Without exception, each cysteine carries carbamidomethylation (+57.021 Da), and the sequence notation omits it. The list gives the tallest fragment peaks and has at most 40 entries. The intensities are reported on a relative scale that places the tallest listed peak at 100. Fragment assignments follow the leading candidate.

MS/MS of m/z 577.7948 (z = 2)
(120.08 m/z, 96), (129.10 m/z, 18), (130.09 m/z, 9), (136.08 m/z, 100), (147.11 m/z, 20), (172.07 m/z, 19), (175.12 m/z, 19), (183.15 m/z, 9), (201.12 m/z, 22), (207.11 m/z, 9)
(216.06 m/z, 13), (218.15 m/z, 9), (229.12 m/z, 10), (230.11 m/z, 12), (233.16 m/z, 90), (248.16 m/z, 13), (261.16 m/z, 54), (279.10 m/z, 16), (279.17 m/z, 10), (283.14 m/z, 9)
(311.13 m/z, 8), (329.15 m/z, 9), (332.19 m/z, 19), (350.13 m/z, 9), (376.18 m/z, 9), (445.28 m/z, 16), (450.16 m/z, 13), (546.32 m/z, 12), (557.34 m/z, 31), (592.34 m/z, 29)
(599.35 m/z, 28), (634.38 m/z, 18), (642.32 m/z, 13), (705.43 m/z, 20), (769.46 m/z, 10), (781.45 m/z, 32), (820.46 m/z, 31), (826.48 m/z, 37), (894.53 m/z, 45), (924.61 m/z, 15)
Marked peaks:
ion	m/z
y1+	147.11
y2+	218.15
y3+	332.19
y4+	445.28
y5+	592.34
y6+	705.43
y7+	820.46
b2+	172.07
b4+	450.16
y1-H2O+	129.10
y1-NH3+	130.09
y2-NH3+	201.12
internal-DI	229.12
internal-IF-CO	233.16
internal-IF	261.16
internal-YD	279.10
internal-AYD	350.13
internal-DIF	376.18
imm F	120.08
imm Y	136.08
Leading candidate: (+43.01)-GAYDIFLNAK - fairly confident
Formula: C53H79N13O16
Calculated mass: 1153.5768 Da
Precursor mass error: -1.5 ppm
Share of listed intensity explained: 63%
Bond coverage: 8 of 9
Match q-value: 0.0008
Source protein: Leucine-rich PPR motif-containing protein, mitochondrial (LRPPRC, P42704)
Organism: Homo sapiens
Order not fixed by the main ion series: G1-A2

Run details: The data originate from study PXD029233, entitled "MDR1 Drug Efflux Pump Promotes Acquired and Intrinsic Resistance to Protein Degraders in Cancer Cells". The material is from Homo sapiens. Sample conditions: strain: SUM159; material: cancer cells; resistance: MZ1-resistant; extract: total proteome. The protease here was trypsin. Fragmentation used: HCD.